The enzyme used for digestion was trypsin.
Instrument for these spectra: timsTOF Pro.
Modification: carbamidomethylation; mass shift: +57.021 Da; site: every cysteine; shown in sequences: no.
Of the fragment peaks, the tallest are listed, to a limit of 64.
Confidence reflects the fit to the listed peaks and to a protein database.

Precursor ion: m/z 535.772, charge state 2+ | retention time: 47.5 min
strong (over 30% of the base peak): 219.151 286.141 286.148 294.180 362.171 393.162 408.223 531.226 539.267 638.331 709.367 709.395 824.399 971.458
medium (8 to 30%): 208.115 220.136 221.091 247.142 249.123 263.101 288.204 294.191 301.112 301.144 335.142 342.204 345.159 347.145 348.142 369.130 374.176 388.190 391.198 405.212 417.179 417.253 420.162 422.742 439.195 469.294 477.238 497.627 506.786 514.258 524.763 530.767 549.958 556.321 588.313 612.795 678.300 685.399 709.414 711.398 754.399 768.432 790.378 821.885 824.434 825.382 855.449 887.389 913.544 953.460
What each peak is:
294.180: y2 +FK
408.223: y3 +N
539.267: y4 +M
638.331: y5 +V
709.367: y6 +A
824.399: y7 +D
971.458: y8 +F
247.142: b2 +VF
362.171: b3 +D
391.198: y3-NH3
953.460: y8-H2O
477.238: y8-H2O²⁺
514.258: b5-H2O
219.151: a2
263.101: internal FD
286.141: internal DAV
345.159: internal VMN
417.179: internal DAVM
Interpretation: VFDAVMNFK (0.99)
Chemical formula: C50H75N11O13S
Cleavages seen: 7 of 8
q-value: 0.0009
Neutral mass: 1069.529 Da
Residues whose order the peaks leave open: F8-K9